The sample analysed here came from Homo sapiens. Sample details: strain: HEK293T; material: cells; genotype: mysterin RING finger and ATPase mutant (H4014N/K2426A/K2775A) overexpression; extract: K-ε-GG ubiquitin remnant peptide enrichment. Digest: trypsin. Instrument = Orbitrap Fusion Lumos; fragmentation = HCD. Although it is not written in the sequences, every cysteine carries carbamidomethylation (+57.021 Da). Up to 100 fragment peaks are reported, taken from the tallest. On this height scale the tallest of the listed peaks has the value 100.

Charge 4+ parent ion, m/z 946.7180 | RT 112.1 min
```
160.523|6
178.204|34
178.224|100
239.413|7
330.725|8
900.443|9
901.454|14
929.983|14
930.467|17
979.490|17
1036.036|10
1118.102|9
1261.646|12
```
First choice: FQSSAVMALQEASEAYLVGLFEDTNLCAIHAK[GG]R
Conf.: 60%
Peaks accounted for: 901.454 (y14++), 929.983 (y15++), 979.490 (y16++), 1036.036 (y17++)